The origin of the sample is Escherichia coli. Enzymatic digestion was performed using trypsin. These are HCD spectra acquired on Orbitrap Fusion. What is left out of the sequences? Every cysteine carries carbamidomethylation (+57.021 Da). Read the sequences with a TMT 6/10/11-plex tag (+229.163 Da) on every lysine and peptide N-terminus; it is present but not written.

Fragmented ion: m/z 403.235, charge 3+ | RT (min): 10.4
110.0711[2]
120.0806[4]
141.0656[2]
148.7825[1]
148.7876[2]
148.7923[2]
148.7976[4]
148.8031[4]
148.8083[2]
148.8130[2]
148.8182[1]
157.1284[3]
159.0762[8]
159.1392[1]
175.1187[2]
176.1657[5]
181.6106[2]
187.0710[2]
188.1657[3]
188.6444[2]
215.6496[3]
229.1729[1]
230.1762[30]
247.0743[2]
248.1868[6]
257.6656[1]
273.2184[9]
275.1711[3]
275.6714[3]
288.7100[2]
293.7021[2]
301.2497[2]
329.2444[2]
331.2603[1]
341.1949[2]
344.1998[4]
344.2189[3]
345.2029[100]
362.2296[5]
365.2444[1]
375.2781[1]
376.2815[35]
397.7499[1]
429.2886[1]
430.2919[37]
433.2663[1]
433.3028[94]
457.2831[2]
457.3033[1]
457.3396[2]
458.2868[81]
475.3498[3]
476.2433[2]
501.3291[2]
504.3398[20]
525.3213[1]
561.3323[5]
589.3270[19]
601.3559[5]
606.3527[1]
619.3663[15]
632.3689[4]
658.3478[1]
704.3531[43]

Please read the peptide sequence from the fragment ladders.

The 3+ precursor ion, m/z 403.235, has neutral mass 1206.683 Da.

y ions: C-terminus first, starting mass water plus a proton (19.018):
y1 376.2815: +357.2637 = K(+229.16)
y2 433.3028: +57.0213 = G
y3 504.3398: +71.0370 = A
y4 619.3663: +115.0265 = D
MH+ minus the last y ion: 588.32 = a gap, not read here

Take a proton (1.007) as the start and read the b series from the N-terminus:
b1 345.2029: +344.1956 = D with the terminal +229.16
b2 458.2868: +113.0839 = L/I
b3 589.3270: +131.0402 = M
b4 704.3531: +115.0261 = D
The last b ion falls 485.33 short of MH+ minus water, which corresponds to possibly K(+229.16) + Q (order not shown)

Record: peptide DIMDAGK, matched; mass 1206.668 Da, calculated. The mass differences alone cannot distinguish L from I.

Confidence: 98%
Peaks accounted for: 376.2815: y1, 188.6444: y1^2, 433.3028: y2, 504.3398: y3, 619.3663: y4, 345.2029: b1, 458.2868: b2, 589.3270: b3, 704.3531: b4, 601.3559: y4-H2O, 430.2919: a2, 561.3323: a3